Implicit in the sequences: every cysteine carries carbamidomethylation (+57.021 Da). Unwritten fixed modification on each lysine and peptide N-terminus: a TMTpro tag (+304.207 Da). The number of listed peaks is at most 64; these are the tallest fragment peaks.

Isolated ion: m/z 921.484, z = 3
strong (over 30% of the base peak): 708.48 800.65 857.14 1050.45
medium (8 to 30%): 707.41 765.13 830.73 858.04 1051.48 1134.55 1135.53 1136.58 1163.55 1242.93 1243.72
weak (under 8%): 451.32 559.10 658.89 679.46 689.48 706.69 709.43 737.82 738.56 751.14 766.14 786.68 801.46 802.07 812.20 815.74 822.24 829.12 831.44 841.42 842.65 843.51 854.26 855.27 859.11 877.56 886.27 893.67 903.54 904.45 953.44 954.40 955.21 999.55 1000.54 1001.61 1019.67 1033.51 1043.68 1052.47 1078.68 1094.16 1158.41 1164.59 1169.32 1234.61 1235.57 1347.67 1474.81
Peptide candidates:
  SVHPYEVAEVIALPVEQGNFPY, probability 99%
PTMs: only the fixed ones
Chemical formula: C123[13C]7H193N27[15N]2O37
Calculated mass: 2761.4288 Da
Share of listed intensity explained: 68%
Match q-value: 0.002
Source protein: Protein CutA (CUTA, O60888)
Position in protein: 139-160
Taxon: Homo sapiens
Observed mass: 2761.430 Da
Specificity: one end was not made by the enzyme
Labelled peaks:
- 658.89: b9++
- 707.41: b4-H2O+ or y6-H2O+
- 708.48: b10++
- 765.13: b11++
- 800.65: b12++
- 854.26: y7+
- 857.14: b13++
- 999.55: b6-H2O+
- 1050.45: y9+
- 1051.48: y9+ 13C
- 1163.55: y10+
- 1164.59: y10+ 13C
- 1169.32: b19++
- 1234.61: y11+
- 1235.57: y11+ 13C
- 1242.93: b20++
- 1347.67: y12+

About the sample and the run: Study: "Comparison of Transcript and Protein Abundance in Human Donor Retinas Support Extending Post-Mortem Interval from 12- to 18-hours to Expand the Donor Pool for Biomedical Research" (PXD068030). Source species: Homo sapiens. Recorded for this sample: material: retina (macular punch inferior to fovea); mixed in multiplex: post-mortem interval 12 h and 18 h, 7 donors; fraction: high pH fraction 25% acetonitrile. Enzyme used for proteolysis: trypsin. Precursors were fragmented using CID; instrument: Orbitrap Eclipse. Fragments were measured at unit resolution, so match them within 0.5 m/z.